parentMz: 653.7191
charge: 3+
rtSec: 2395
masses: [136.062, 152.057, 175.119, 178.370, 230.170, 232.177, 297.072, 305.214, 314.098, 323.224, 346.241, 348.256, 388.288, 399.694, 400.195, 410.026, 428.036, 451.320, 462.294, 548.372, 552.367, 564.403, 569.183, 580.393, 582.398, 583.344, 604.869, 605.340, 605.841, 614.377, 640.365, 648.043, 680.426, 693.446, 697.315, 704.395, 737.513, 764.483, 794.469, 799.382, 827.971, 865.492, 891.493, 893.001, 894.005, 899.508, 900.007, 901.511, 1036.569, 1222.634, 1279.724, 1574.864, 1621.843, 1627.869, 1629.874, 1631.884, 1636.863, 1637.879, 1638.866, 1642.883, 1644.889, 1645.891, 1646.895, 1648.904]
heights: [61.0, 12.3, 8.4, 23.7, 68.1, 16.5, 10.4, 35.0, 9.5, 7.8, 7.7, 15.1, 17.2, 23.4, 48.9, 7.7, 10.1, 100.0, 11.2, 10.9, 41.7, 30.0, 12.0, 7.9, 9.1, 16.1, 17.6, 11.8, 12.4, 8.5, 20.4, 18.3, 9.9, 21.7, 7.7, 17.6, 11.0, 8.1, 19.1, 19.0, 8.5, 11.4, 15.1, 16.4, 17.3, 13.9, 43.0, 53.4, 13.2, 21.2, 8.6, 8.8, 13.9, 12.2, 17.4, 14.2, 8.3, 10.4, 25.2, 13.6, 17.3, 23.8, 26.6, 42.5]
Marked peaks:
| m/z | ion |
|---|---|
| 305.214 | tag ion |
| 451.320 | y1 |
| 462.294 | b3²⁺ |
| 552.367 | y2 |
| 583.344 | b6²⁺ |
| 640.365 | b7²⁺ |
| 648.043 | parent-NH3³⁺ |
| 680.426 | y3 |
| 704.395 | b8²⁺ |
| 737.513 | b1 |
| 794.469 | y4 |
| 1036.569 | y7 |
| 1222.634 | y9 |
| 1279.724 | b7 |
Peptide: (tmtpro)-K(tmtpro)GEGGQNQTK(tmtpro)
Confidence: secure
Alternative assignments: nothing close
PTMs: a TMTpro tag on the N-terminus, a TMTpro tag on K1 and a TMTpro tag on K10; Formula: C65[13C]21H146N18[15N]6O26; Mass error: -0.6 ppm; Cleavages seen: 6 of 9; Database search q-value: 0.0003; Protein: Ribosome-binding protein 1 (Rrbp1, Q99PL5); Protein's organism: Mus musculus; Residues whose order the peaks leave open: G2-E3, G4-Q6

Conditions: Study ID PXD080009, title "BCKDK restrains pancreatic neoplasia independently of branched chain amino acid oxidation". Sample organism: Mus musculus. The proteins underwent trypsin digestion. Mass spectrometer: Orbitrap Fusion Lumos. Fragmentation method: HCD.